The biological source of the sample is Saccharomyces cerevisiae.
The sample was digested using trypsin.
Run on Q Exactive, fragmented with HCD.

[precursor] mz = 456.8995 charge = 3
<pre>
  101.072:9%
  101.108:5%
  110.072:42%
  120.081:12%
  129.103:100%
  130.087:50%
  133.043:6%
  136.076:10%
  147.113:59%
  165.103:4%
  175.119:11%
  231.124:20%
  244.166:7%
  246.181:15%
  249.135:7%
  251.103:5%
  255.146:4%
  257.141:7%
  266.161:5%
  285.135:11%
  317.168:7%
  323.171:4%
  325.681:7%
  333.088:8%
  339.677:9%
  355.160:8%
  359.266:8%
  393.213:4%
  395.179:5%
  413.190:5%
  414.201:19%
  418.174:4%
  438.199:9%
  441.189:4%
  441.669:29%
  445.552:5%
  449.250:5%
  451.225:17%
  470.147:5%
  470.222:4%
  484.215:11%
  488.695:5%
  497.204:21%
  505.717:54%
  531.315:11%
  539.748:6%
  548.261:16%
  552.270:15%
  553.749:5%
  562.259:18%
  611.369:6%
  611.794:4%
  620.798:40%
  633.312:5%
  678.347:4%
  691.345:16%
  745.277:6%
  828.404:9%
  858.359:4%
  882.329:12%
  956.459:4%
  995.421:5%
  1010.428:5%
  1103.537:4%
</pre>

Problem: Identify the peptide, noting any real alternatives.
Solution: KHFQHC[Carbamidomethyl]GDIVK (99%)

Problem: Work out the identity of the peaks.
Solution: 101.072 -> immonium Q | 101.108 -> a(1) | 110.072 -> immonium H | 120.081 -> immonium F | 129.103 -> y(1)-H2O | 130.087 -> y(1)-NH3 | 133.043 -> immonium C(cam) | 147.113 -> y(1) | 246.181 -> y(2) | 249.135 -> b(2)-NH3 | 257.141 -> internal HF-CO | 266.161 -> b(2) | 285.135 -> internal HF | 333.088 -> internal C[Carbamidomethyl]GD | 339.677 -> b(5)++ | 359.266 -> y(3) | 414.201 -> y(10)+++ | 451.225 -> precursor-NH3+++ | 470.147 -> internal HC[Carbamidomethyl]GD | 470.222 -> y(8)-NH3++ | 497.204 -> b(8)-NH3++ | 505.717 -> b(8)++ | 531.315 -> y(5) | 552.270 -> y(9)++ | 553.749 -> b(9)-NH3++ | 562.259 -> b(9)++ | 611.794 -> b(10)++ | 620.798 -> y(10)++ | 678.347 -> b(5) | 691.345 -> y(6) | 828.404 -> y(7) | 956.459 -> y(8) | 1010.428 -> b(8) | 1103.537 -> y(9)